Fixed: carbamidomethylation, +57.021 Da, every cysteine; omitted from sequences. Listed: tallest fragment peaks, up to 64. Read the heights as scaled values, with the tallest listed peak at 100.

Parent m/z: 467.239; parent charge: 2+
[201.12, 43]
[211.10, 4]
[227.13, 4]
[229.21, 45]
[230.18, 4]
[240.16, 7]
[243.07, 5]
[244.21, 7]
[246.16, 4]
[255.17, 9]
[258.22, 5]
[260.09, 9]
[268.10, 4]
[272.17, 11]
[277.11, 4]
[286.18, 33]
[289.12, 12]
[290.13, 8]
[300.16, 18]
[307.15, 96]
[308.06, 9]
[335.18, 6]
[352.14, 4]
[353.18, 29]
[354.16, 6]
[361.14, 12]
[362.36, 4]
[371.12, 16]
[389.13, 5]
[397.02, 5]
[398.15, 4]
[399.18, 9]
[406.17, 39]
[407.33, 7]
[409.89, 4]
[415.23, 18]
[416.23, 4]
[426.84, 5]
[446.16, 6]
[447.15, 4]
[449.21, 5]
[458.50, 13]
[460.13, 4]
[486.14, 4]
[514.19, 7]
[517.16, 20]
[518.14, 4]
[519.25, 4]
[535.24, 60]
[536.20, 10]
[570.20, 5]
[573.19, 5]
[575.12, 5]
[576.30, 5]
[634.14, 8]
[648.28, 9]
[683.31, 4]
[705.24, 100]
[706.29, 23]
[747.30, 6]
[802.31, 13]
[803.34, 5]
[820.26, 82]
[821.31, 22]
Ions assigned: [(307.15, "y2"), (406.17, "y3"), (535.24, "y4"), (648.28, "y5"), (705.24, "y6"), (353.18, "y6^2"), (820.26, "y7"), (229.21, "b2"), (286.18, "b3"), (399.18, "b4"), (289.12, "y2-18"), (389.13, "y3-17"), (517.16, "y4-18"), (802.31, "y7-18"), (211.10, "b2-18"), (201.12, "a2"), (258.22, "a3"), (458.50, "precursor-18^2"), (407.33, "y3 iso1"), (536.20, "y4 iso1"), (706.29, "y6 iso1"), (821.31, "y7 iso1")]
Match: LDGIEVCK
Match confidence: 99%
Modifications: only the fixed ones | Elemental formula: C39H68N10O14S | Monoisotopic mass: 932.4637 Da | Matched intensity: 71% | Bond coverage: 6 of 7 | Protein match: Alkaline phosphatase synthesis transcriptional regulatory protein PhoP (phoP, P13792) | Taxon: Bacillus subtilis | Neutral mass: 932.463 Da | Residues whose order the peaks leave open: C7-K8

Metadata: The sample was taken from Bacillus subtilis subsp. subtilis NCIB 3610 = ATCC 6051 = DSM 10. Recorded for this sample: strain: NCIB 3610; material: pellicle biofilm cells; time: 28 h. Protein digestion was performed with trypsin. How were the ions fragmented? By HCD. MS2 resolution: low (0.5 m/z tolerance).